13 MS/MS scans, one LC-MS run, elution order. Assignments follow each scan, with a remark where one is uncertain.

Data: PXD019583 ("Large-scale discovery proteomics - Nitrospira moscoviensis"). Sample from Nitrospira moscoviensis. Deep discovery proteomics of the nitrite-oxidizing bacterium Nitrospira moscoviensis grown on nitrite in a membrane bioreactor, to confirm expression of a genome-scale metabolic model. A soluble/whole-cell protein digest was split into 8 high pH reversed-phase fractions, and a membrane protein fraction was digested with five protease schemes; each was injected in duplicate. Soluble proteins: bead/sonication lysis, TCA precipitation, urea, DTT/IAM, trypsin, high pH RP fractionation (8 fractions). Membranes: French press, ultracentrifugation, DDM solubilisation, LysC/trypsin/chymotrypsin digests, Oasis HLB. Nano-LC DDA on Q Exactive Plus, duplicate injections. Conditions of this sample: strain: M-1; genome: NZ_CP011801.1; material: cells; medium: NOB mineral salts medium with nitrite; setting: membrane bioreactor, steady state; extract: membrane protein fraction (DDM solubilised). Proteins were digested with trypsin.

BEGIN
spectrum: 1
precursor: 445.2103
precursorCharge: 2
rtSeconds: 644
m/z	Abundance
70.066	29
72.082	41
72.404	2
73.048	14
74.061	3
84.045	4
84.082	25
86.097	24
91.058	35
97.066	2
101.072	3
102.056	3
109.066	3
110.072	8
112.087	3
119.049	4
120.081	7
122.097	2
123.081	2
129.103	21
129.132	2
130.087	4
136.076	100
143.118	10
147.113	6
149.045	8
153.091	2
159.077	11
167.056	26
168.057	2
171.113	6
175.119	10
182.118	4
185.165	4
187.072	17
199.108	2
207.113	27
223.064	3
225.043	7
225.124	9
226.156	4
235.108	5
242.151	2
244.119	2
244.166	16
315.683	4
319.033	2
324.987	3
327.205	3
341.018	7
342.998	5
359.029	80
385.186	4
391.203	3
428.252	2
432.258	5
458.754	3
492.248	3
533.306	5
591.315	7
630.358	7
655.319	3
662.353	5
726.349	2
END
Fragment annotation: 147.113 y1 +K; 244.166 y2 +P; 391.203 y3 +M[Oxidation]; 492.248 y4 +T; 655.319 y5 +Y; 726.349 y6 +A; 235.108 b2 +YA; 129.103 y1-H2O; 130.087 y1-NH3; 226.156 y2-H2O; 327.205 y3-CH4SO; 428.252 y4-CH4SO; 591.315 y5-CH4SO; 662.353 y6-CH4SO; 207.113 a2; 70.066 immonium P; 74.061 immonium T; 84.082 immonium K-NH3; 136.076 immonium Y
Sequence: YAYTM[Oxidation]PK
Estimated probability: 95%
Mods: oxidation on M5
Intensity explained: 40%
Backbone bonds with an ion: 6 of 6

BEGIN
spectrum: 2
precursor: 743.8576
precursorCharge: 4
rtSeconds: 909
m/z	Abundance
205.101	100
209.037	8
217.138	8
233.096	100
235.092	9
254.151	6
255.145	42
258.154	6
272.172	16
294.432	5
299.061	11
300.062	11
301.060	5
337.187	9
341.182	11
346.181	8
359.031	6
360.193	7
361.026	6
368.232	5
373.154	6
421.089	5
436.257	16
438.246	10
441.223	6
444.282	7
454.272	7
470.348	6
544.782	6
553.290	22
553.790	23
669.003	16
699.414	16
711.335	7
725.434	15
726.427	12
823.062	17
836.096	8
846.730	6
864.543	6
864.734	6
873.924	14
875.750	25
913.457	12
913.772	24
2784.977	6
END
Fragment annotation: 438.246 y8++; 553.290 y10++ +TE; 711.335 y13++ +SND; 873.924 y16++ +PVE; 823.062 y23+++; 846.730 y24+++ +A; 875.750 y25+++ +S; 233.096 b2 +TM; 346.181 b3 +I; 544.782 y10-NH3++; 205.101 a2; 553.790 y10++ 13C
Sequence: TMISAGGYADTRPVESNDTEAGKSSNRR selected as M+2
Estimated probability: 90%
Mods: none
Intensity explained: 50%
Backbone bonds with an ion: 8 of 27

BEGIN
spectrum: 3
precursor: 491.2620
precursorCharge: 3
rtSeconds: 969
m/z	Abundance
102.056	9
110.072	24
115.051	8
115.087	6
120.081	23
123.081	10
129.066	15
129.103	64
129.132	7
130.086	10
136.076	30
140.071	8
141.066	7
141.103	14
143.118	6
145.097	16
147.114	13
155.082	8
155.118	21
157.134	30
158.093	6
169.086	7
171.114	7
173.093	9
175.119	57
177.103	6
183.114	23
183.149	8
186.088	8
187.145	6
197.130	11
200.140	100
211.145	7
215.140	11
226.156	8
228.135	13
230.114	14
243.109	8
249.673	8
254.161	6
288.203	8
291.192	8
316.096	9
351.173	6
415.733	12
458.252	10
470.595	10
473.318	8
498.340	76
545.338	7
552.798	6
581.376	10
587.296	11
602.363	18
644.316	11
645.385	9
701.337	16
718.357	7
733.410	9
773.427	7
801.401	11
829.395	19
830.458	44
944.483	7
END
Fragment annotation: 175.119 y1 +R; 473.318 y3 +IK[Carbamidomethyl]; 602.363 y4 +E; 733.410 y5 +M; 830.458 y6 +P; 415.733 y6++; 228.135 b2 +NI; 158.093 y1-NH3; 200.140 a2; 230.114 internal TAG; 243.109 internal GAN; 102.056 immonium E
Sequence: NITAGANPMEIK[Carbamidomethyl]R
Estimated probability: 70%

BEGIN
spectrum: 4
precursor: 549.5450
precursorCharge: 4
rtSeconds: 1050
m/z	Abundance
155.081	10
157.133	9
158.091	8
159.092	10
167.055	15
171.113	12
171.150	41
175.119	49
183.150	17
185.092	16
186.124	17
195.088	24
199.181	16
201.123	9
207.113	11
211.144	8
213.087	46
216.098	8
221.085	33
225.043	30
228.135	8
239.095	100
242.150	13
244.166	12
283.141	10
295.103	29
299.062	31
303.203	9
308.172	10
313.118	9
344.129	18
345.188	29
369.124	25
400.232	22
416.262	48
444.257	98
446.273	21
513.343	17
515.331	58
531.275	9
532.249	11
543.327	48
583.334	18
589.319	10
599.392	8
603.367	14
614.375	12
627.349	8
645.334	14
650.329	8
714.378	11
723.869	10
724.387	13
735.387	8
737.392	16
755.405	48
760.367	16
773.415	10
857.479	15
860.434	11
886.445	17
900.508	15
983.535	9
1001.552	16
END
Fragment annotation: 446.273 y4; 583.334 y5 +H; 228.135 y6+++ +V; 900.508 y8 +FA; 1001.552 y9 +T; 345.188 b3 +RST; 444.257 b4 +V; 543.327 b5 +V; 755.405 b7 +PD; 886.445 b8 +M; 983.535 y9-H2O; 589.319 y11-H2O++; 737.392 b7-H2O; 416.262 a4; 515.331 a5; 308.172 internal IGH; 344.129 internal PDM
Sequence: RSTVVPDMIGHTFAVHNGKK selected as M+1
Estimated probability: 99%
Mods: none
Intensity explained: 37%
Backbone bonds with an ion: 10 of 19

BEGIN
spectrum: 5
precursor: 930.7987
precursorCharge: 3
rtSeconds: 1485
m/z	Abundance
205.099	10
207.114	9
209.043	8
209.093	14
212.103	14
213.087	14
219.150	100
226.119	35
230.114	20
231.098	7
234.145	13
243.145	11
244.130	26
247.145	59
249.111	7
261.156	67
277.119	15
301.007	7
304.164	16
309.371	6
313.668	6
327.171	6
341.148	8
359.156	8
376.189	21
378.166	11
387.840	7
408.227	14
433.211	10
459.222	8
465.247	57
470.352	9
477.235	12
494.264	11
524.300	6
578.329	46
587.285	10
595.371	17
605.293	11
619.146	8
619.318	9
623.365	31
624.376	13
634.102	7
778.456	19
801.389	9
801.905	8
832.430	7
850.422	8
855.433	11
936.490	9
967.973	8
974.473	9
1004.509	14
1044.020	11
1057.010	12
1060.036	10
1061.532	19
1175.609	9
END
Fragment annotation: 261.156 y2 +NK; 408.227 y3 +F; 465.247 y4 +G; 578.329 y5 +L; 778.456 y7 +TV; 967.973 y16++; 247.145 b2 +VF; 376.189 b3 +E; 477.235 b4 +T; 605.293 b5 +Q; 855.433 b7 +IH; 1057.010 b17++; 243.145 y2-H2O; 244.130 y2-NH3; 459.222 b4-H2O; 587.285 b5-H2O; 801.389 b13-H2O++; 801.905 b13-NH3++; 219.150 a2; 205.099 internal GF; 212.103 internal TQ-H2O; 213.087 internal ET-H2O; 230.114 internal TQ; 231.098 internal ET; 277.119 internal FE; 341.148 internal ETQ-H2O; 359.156 internal ETQ; 378.166 internal FET
Sequence: VFETQIHGKRFEM[Oxidation]YNDTVLGFNK selected as M+1
Estimated probability: 98%
Mods: oxidation on M13
Intensity explained: 64%
Backbone bonds with an ion: 11 of 22

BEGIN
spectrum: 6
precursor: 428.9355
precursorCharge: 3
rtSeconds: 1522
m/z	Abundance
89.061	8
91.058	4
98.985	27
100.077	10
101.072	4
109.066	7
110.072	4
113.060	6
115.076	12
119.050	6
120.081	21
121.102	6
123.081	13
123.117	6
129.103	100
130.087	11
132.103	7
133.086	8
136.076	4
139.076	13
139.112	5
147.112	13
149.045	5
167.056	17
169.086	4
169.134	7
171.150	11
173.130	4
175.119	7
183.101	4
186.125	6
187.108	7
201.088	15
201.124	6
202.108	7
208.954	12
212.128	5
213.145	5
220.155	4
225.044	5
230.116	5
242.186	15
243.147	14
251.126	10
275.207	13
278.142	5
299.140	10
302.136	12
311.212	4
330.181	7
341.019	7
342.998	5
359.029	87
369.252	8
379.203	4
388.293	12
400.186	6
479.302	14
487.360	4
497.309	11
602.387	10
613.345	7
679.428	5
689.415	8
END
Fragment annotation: 147.112 y1 +K; 275.207 y2 +K; 388.293 y3 +L; 487.360 y4 +V; 602.387 y5 +D; 689.415 y6 +S; 369.252 b3 +[Formyl]-VLK; 497.309 b4 +Q; 129.103 y1-H2O; 130.087 y1-NH3; 479.302 b4-H2O; 100.077 a1; 101.072 immonium Q
Sequence: [Formyl]-VLKQVSDVLKK
Estimated probability: 40%

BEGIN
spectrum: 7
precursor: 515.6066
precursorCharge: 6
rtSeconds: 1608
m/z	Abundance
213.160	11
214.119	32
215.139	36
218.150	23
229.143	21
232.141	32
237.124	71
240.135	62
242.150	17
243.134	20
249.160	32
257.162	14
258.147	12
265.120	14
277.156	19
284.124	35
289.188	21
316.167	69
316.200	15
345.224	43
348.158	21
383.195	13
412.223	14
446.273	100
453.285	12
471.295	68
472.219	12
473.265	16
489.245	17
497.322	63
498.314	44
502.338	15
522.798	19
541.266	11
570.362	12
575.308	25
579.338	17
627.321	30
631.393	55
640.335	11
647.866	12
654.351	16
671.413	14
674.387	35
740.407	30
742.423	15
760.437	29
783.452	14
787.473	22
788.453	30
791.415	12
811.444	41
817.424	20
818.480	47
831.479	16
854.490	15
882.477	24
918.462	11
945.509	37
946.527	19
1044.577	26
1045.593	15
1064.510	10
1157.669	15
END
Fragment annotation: 232.141 y2 +GR; 345.224 y3 +L; 446.273 y4 +T; 631.393 y6 +GK; 316.200 y6++; 760.437 y7 +E; 831.479 y8 +A; 945.509 y9 +N; 473.265 y9++; 1044.577 y10 +V; 522.798 y10++; 1157.669 y11 +L; 579.338 y11++; 647.866 y12++ +H; 742.423 y7-H2O; 284.124 internal PAD; 383.195 internal PADV; 412.223 internal KPAD; 640.335 internal PADVKE
Sequence: MTTYLEKPADVKETWHLVNAEGKTLGR selected as M+1
Estimated probability: 90%
Mods: none
Intensity explained: 31%
Backbone bonds with an ion: 10 of 26

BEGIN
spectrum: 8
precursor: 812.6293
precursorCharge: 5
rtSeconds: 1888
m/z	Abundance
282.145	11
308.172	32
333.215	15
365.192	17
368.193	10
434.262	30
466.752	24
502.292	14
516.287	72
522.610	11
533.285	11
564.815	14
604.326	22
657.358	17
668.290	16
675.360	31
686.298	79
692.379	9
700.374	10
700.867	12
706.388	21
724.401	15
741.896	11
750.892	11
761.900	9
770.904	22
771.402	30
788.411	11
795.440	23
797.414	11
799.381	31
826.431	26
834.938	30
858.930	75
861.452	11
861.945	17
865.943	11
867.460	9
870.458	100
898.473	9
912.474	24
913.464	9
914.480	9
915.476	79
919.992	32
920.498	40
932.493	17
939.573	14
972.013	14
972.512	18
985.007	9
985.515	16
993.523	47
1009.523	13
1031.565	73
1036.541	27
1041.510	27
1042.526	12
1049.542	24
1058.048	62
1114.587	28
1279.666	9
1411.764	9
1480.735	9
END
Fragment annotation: 333.215 y3 +SVK; 434.262 y4 +T; 939.573 y8; 1411.764 y12; 706.388 y12++; 770.904 y13++ +E; 834.938 y14++ +Q; 870.458 y15++ +A; 919.992 y16++ +V; 993.523 y17++ +F; 1058.048 y18++ +E; 1114.587 y19++ +I; 1009.523 y27+++; 308.172 b3 +VHA; 365.192 b4 +G; 533.285 b6 +PA; 604.326 b7 +A; 675.360 b8 +A; 932.493 b10 +KE; 466.752 b10++; 1031.565 b11 +V; 516.287 b11++; 564.815 b12++ +P; 700.374 b15++ +PSS; 750.892 b16++ +T; 858.930 b18++ +TD; 915.476 b19++ +L; 972.013 b20++ +I; 1036.541 b21++ +E; 761.900 y13-H2O++; 826.431 y14-NH3++; 861.452 y15-H2O++; 861.945 y15-NH3++; 985.007 y17-NH3++; 1049.542 y18-NH3++; 657.358 b8-H2O; 914.480 b10-H2O; 741.896 b16-H2O++; 282.145 internal PPS; 771.402 y13++ 13C; 920.498 y16++ 13C; 972.512 b20++ 13C; 985.515 y17-NH3++ 13C
Sequence: VHAGPAAAKEVPPSSTTDLIEFVAQETEQNHRVITSVK selected as M+2
Estimated probability: 99%
Mods: none
Intensity explained: 77%
Backbone bonds with an ion: 22 of 37

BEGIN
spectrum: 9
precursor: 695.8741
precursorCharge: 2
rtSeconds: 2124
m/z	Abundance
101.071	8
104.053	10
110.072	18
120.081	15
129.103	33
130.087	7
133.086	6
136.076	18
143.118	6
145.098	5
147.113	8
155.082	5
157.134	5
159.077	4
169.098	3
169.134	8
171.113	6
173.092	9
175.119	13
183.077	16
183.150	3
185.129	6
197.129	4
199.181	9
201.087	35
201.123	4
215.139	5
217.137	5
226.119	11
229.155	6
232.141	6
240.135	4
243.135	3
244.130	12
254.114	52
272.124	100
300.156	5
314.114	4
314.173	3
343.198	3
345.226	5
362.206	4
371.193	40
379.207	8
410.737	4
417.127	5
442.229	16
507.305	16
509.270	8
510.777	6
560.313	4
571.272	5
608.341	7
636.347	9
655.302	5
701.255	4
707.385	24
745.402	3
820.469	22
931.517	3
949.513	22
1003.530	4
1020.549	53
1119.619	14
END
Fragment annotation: 175.119 y1 +R; 232.141 y2 +G; 379.207 y3 +F; 507.305 y4 +K; 636.347 y5 +E; 707.385 y6 +A; 820.469 y7 +L; 410.737 y7++; 949.513 y8 +E; 1020.549 y9 +A; 510.777 y9++; 1119.619 y10 +V; 560.313 y10++; 201.087 b2 +[Formyl]-AT; 272.124 b3 +A; 371.193 b4 +V; 442.229 b5 +A; 571.272 b6 +E; 1003.530 y9-NH3; 183.077 b2-H2O; 254.114 b3-H2O; 173.092 a2; 244.130 a3; 343.198 a4; 143.118 internal AV-CO; 157.134 internal LA-CO; 171.113 internal AV; 185.129 internal LA; 215.139 internal EL-CO; 243.135 internal EL; 300.156 internal VAE; 314.173 internal AEL; 120.081 immonium F
Sequence: [Formyl]-ATAVAELAEKFGR
Estimated probability: 90%
Mods: formylation on the N-terminus
Intensity explained: 71%
Backbone bonds with an ion: 11 of 12

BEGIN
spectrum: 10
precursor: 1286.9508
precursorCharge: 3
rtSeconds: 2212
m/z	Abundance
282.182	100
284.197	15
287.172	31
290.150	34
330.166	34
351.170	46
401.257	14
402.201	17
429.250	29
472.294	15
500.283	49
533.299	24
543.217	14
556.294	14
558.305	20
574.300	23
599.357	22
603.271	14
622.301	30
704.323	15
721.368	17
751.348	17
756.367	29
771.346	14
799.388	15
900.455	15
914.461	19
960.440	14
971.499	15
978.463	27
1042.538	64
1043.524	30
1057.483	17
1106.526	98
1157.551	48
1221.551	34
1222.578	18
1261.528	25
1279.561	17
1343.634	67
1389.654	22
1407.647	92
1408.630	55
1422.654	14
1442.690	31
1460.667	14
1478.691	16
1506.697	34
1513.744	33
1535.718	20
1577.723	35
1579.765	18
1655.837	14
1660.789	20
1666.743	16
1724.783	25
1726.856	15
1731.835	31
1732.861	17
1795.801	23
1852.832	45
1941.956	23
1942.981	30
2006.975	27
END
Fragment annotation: 351.170 y3 +GM[Oxidation]K; 622.301 y5 +RN[Deamidated]; 751.348 y6 +E; 978.463 y8 +NI; 1106.526 y10 +GA; 1221.551 y11 +D; 1506.697 y13 +VW; 1577.723 y14 +A; 1724.783 y15 +F; 330.166 b3 +SLE; 603.271 b6 +TGD; 1279.561 b12; 1407.647 b13 +K; 704.323 b13++; 1478.691 b14 +A; 1535.718 b15 +G; 1666.743 b16 +M; 1852.832 b18 +SV; 287.172 y3-CH4SO; 402.201 y4-CH4SO; 960.440 y8-H2O; 1157.551 y11-CH4SO; 1343.634 y12-CH4SO; 1513.744 y14-CH4SO; 1731.835 y16-CH4SO; 1261.528 b12-H2O; 1389.654 b13-H2O; 1460.667 b14-H2O; 282.182 internal PIA; 290.150 internal AFA; 429.250 internal PIAF; 500.283 internal PIAFA; 599.357 internal PIAFAV
Sequence: SLETGDANDTQFKAGMSVPIAFAVWDGANIERN[Deamidated]GM[Oxidation]K selected as M+1
Estimated probability: 25%

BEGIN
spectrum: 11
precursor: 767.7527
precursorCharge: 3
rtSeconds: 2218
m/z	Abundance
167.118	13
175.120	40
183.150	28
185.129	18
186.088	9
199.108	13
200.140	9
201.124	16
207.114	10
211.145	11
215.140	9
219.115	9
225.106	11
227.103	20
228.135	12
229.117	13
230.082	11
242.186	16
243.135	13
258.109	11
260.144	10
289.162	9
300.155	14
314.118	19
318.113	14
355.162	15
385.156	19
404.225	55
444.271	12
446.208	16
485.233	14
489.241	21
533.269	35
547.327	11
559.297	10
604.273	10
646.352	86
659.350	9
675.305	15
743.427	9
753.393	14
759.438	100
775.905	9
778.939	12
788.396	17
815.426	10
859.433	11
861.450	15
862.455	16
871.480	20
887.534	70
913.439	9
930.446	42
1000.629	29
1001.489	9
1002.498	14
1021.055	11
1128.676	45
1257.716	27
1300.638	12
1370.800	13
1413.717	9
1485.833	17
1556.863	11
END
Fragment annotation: 175.120 y1 +R; 404.225 y4 +GTA; 533.269 y5 +E; 646.352 y6 +I; 759.438 y7 +I; 887.534 y8 +K; 444.271 y8++; 1000.629 y9 +I; 1128.676 y11 +GA; 1257.716 y12 +E; 1370.800 y13 +L; 1485.833 y14 +D; 743.427 y14++; 1556.863 y15 +A; 778.939 y15++; 871.480 y17++ +NA; 1021.055 y20++ +ADL; 260.144 b2 +KM; 446.208 b4 +AD; 559.297 b5 +L; 930.446 b9; 1300.638 b13; 1413.717 b14 +I; 185.129 internal AI; 186.088 internal NA; 200.140 internal LN-CO; 201.124 internal DL-CO; 215.140 internal LE-CO; 228.135 internal LN; 229.117 internal DL; 242.186 internal IK; 243.135 internal LE; 258.109 internal AAD; 300.155 internal ADL; 318.113 internal MAD
Sequence: KMADLNAADLEGAIKIIEGTAR selected as M+1
Estimated probability: 99%
Mods: none
Intensity explained: 68%
Backbone bonds with an ion: 15 of 21

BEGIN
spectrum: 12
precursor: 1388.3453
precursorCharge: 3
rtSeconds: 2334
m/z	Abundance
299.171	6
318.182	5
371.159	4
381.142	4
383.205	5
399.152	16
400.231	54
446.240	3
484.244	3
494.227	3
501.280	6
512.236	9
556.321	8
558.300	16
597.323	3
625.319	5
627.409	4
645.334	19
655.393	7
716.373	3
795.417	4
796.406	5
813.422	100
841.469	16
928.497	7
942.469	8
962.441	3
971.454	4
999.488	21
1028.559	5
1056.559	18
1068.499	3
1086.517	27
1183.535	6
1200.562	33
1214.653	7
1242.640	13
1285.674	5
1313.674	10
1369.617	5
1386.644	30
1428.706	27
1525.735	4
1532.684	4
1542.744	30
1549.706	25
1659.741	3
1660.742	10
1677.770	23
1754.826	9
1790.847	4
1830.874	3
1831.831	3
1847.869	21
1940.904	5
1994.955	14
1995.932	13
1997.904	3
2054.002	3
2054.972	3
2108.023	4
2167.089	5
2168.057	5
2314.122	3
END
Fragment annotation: 400.231 y4; 501.280 y5 +T; 558.300 y6 +G; 645.334 y7 +S; 716.373 y8 +A; 813.422 y9 +P; 942.469 y10 +E; 999.488 y11 +G; 1086.517 y12 +S; 1200.562 y13 +N; 1386.644 y14 +W; 1549.706 y15 +Y; 1677.770 y16 +Q; 1790.847 y17 +I; 1847.869 y18 +G; 1994.955 y19 +F; 2108.023 y20 +L; 556.321 b5; 655.393 b6 +V; 841.469 b7 +W; 928.497 b8 +S; 1056.559 b9 +Q; 1242.640 b10 +W; 1313.674 b11 +A; 1428.706 b12 +D; 1542.744 b13 +N; 1754.826 b15 +PD; 1940.904 b17 +GE; 2054.002 b18 +L; 2314.122 b20 +LF; 1830.874 b33++; 383.205 y4-NH3; 795.417 y9-H2O; 796.406 y9-NH3; 1068.499 y12-H2O; 1183.535 y13-NH3; 1369.617 y14-NH3; 1532.684 y15-NH3; 1659.741 y16-H2O; 1525.735 b13-NH3; 962.441 b17-NH3++; 1028.559 a9; 1214.653 a10; 1285.674 a11; 299.171 internal LQG; 318.182 internal LFG; 371.159 internal SGEP; 399.152 internal PDGE; 446.240 internal FGIQ; 512.236 internal PDGEL; 625.319 internal PDGELL; 1660.742 y16-H2O 13C
Sequence: TLQGRVWSQWADNPDGELLFGIQYWNSGEPASGTPAGR selected as M+2
Estimated probability: 99%
Mods: none
Intensity explained: 93%
Backbone bonds with an ion: 28 of 37

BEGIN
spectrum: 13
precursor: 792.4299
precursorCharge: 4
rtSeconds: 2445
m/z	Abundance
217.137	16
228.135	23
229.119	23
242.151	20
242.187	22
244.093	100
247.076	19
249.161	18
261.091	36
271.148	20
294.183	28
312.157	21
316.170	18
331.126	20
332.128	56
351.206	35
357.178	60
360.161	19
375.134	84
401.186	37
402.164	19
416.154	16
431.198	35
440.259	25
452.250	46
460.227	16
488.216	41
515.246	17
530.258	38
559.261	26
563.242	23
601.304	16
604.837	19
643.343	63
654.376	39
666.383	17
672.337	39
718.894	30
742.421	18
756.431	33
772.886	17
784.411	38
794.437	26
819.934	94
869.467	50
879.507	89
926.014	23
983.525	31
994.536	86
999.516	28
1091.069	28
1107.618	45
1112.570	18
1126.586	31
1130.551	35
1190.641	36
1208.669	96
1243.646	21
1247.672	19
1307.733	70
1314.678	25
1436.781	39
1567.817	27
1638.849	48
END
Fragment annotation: 294.183 y2 +FK; 351.206 y3 +G; 452.250 y4 +T; 666.383 y6 +TI; 879.507 y8 +GR; 440.259 y8++; 994.536 y9 +D; 1107.618 y10 +L; 1208.669 y11 +T; 604.837 y11++; 1307.733 y12 +V; 654.376 y12++; 1436.781 y13 +E; 718.894 y13++; 1567.817 y14 +M; 784.411 y14++; 1638.849 y15 +A; 819.934 y15++; 869.467 y16++ +V; 926.014 y17++ +L; 983.525 y18++ +D; 1091.069 y20++ +SQ; 1126.586 y21++ +A; 1190.641 y22++ +K; 316.170 b3 +ALM; 431.198 b4 +D; 559.261 b5 +Q; 672.337 b6 +I; 1314.678 b12; 229.119 internal DL; 242.151 internal QI; 242.187 internal IK; 244.093 internal DQ; 247.076 internal MD; 261.091 internal ME; 331.126 internal SQD; 332.128 internal AME; 357.178 internal DQI; 360.161 internal LMD; 375.134 internal MDQ; 402.164 internal ASQD; 488.216 internal LMDQ
Sequence: ALMDQIIKASQDLVAMEVTLDGRTITGFK selected as M+2
Estimated probability: 99%
Mods: none
Intensity explained: 76%
Backbone bonds with an ion: 22 of 28